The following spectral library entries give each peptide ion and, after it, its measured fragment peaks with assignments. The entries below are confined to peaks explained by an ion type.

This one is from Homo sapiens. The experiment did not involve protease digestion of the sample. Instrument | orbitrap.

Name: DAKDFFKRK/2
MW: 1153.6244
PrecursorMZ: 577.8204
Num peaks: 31
84.082 22 imm. K-NH3
112.088 3 imm. R-NH3
120.082 3 imm. F
129.103 85 y(1)-H2O
130.087 2 y(1)-NH3
147.113 3 y(1)
159.077 11 a(2)
187.072 5 b(2)
200.140 6 AK internal
244.131 3 KD internal
263.101 10 DF internal
297.158 5 b(3)-H2O
303.214 7 y(2)
315.166 6 b(3)
391.201 1 KDF internal
412.183 3 b(4)-H2O
430.194 15 b(4)
431.310 6 y(3)
475.783 3 y(7)-H2O++
476.279 6 y(7)-NH3++
559.253 4 b(5)-H2O
708.422 1 y(5)-NH3
724.333 2 b(6)
725.447 45 y(5)
822.467 7 y(6)-H2O
823.455 8 y(6)-NH3
840.476 100 y(6)
968.567 64 y(7)
990.515 4 b(8)-H2O
1021.595 8 y(8)-H2O
1039.608 75 y(8)
Confidence in the match: 99%

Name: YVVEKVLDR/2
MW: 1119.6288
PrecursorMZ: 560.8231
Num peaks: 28
84.082 1 imm. K-NH3
86.097 4 imm. L/I
102.056 1 imm. E
136.076 33 imm. Y
171.150 2 VV-CO internal
175.120 18 y(1)
199.145 1 VV internal
201.124 3 VE-CO internal
229.119 4 VE internal
235.145 48 a(2)
240.135 3 EK-H2O internal
258.146 2 EK internal
263.140 31 b(2)
290.147 2 y(2)
357.215 1 VEK internal
362.207 4 b(3)
386.206 1 y(3)-NH3
403.232 7 y(3)
456.285 2 VVEK internal
502.301 15 y(4)
630.394 29 y(5)
718.417 1 b(6)
741.432 7 y(6)-H2O
759.438 40 y(6)
841.486 1 y(7)-NH3
858.506 100 y(7)
957.575 20 y(8)
1120.643 48 prec
Confidence in the match: 99%

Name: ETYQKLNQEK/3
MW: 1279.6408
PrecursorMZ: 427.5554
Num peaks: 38
102.055 10 a(1)
129.103 28 y(1)-H2O
130.087 6 y(1)-NH3
136.076 100 imm. Y
147.113 11 y(1)
203.103 5 a(2)
213.087 11 b(2)-H2O
228.134 1 LN internal
243.109 3 NQ internal
257.161 1 QK internal
258.110 1 QE internal
258.146 4 y(2)-H2O
276.156 5 y(2)
292.130 12 YQ internal
350.858 4 y(8)+++
371.708 5 y(6)-NH3++
372.152 1 NQE internal
376.152 1 b(3)-H2O
386.203 4 y(3)-H2O
387.187 6 y(3)-NH3
393.178 3 TYQ internal
404.215 3 y(3)
435.246 30 y(7)-H2O++
435.740 41 y(7)-NH3++
484.289 1 QKLN internal
485.234 1 LNQE internal
501.234 4 y(4)-NH3
504.211 1 b(4)-H2O
518.259 21 y(4)
533.306 1 YQKL internal
613.333 2 y(5)-H2O
614.313 4 y(5)-NH3
631.341 26 y(5)
759.436 45 y(6)
870.466 3 y(7)-NH3
1033.531 6 y(8)-NH3
1050.560 28 y(8)
1151.613 5 y(9)
Confidence in the match: 99%

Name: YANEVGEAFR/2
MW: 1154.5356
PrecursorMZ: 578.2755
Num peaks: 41
84.044 2 imm. E-H2O
87.056 13 imm. N
102.056 5 imm. E
120.082 9 imm. F
136.076 100 imm. Y
158.093 2 y(1)-NH3
159.077 1 GE-CO internal
169.061 1 GE-H2O internal
173.093 2 EA-CO internal
175.119 16 y(1)
186.087 5 AN internal
187.072 2 GE internal
201.088 3 EA internal
201.123 4 EV-CO internal
207.113 60 a(2)
211.107 1 EV-H2O internal
216.099 13 NE-CO internal
226.083 7 NE-H2O internal
229.118 1 EV internal
235.108 32 b(2)
244.093 21 NE internal
258.108 5 GEA internal
305.160 2 y(2)-NH3
315.130 5 ANE internal
322.188 2 y(2)
325.151 2 NEV-H2O internal
343.161 7 NEV internal
349.152 14 b(3)
393.224 17 y(3)
450.197 4 a(4)
461.169 1 b(4)-NH3
478.193 13 b(4)
522.271 13 y(4)
562.262 2 y(5)-NH3
678.357 80 y(6)
789.393 5 y(7)-H2O
807.399 38 y(7)
904.412 12 y(8)-NH3
921.443 85 y(8)
975.452 7 y(9)-NH3
992.480 35 y(9)
Confidence in the match: 99%

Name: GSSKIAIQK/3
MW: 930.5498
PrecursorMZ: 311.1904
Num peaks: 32
74.061 2 y(1)++
84.045 11 imm. Q-NH3
84.082 35 imm. K-NH3
86.097 73 imm. L/I
101.072 11 imm. Q
129.103 100 y(1)-H2O
130.087 8 y(1)-NH3
145.061 16 b(2)
147.113 14 y(1)
194.632 8 y(3)++
230.150 3 y(4)++
257.161 20 y(2)-H2O
258.145 34 y(2)-NH3
275.171 19 y(2)
303.166 2 SSK internal
305.187 5 prec-H2O+++
313.187 4 AIQ internal
329.220 6 SKI internal
342.174 5 b(4)-H2O
342.225 3 y(6)-NH3++
350.740 6 y(6)++
360.187 5 b(4)
388.256 21 y(3)
400.257 2 SKIA internal
416.248 2 SSKI internal
437.771 2 y(8)++
455.262 3 b(5)-H2O
459.293 32 y(4)
473.275 5 b(5)
544.310 7 b(6)
572.377 38 y(5)
787.506 22 y(7)
Confidence in the match: 99%

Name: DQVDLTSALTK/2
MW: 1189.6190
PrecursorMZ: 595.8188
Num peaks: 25
84.044 4 imm. Q-NH3
84.081 3 imm. K-NH3
86.097 20 imm. L/I
101.071 3 imm. Q
129.102 7 y(1)-H2O
147.113 6 y(1)
216.098 8 a(2)
226.083 12 b(2)-H2O
227.067 20 b(2)-NH3
244.093 100 b(2)
248.161 10 y(2)
326.133 3 b(3)-NH3
343.161 8 b(3)
361.247 9 y(3)
432.280 5 y(4)
441.166 2 b(4)-NH3
458.192 2 b(4)
519.313 11 y(5)
529.301 2 y(10)-H2O++
587.303 2 prec-NH3++
620.360 26 y(6)
733.447 25 y(7)
848.472 68 y(8)
929.537 3 y(9)-H2O
947.540 66 y(9)
Confidence in the match: 99%